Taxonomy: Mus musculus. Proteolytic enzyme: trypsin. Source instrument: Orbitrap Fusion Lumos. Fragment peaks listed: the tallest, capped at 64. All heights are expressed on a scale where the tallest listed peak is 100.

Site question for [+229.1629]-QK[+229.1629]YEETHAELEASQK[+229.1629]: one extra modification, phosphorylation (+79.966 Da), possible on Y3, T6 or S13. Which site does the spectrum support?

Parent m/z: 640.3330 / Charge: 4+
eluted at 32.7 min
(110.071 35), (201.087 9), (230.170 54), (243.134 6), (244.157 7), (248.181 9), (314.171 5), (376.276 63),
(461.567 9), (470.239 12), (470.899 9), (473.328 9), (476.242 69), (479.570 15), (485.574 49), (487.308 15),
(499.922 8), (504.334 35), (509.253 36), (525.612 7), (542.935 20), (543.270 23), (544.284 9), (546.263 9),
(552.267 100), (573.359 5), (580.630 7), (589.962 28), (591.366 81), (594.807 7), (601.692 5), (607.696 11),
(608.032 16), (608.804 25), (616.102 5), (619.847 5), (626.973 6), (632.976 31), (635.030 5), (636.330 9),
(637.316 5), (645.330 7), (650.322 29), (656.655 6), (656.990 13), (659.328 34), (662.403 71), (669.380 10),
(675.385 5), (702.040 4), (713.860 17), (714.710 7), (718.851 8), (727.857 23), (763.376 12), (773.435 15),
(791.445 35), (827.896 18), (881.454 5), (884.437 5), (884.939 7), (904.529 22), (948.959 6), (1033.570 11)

Putting the modification on Y3 matches b4^2+ at 544.284 and b5^2+ at 608.804; putting it on T6 does not. Y3, not S13, is consistent with b9^3+ at 552.267, y3 at 591.366 and y4 at 662.403. The modification sits at Y3, so the peptide is [+229.1629]-QK[+229.1629]Y[+79.9663]EETHAELEASQK[+229.1629].

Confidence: 99%
Fragment matches:
- 552.267: b9^3+
- 591.366: y3
- 662.403: y4
- 376.276: y1
- 230.170: whole tag
- 485.574: b7^3+
- 509.253: b8^3+
- 504.334: y2
- 791.445: y5
- 110.071: imm(H)
- 659.328: b6^2+
- 632.976: b11^3+
- 650.322: b6-H2O^2+
- 589.962: b10^3+
- 608.804: b5^2+
- 727.857: b7^2+
- 904.529: y6
- 827.896: b9^2+
- 487.308: y2-NH3
- 773.435: y5-H2O
- 656.990: b12^3+ 13C
- 763.376: b8^2+
- 1033.570: y7
- 201.087: int(AE)
- 544.284: b4^2+
- 718.851: b7-H2O^2+
- 884.939: b10^2+ 13C
- 244.157: y2-NH3^2+
- 948.959: b11^2+
- 656.655: b12^3+
- 243.134: int(EL)
- 884.437: b10^2+
- 314.171: int(AEL)
- 573.359: y3-H2O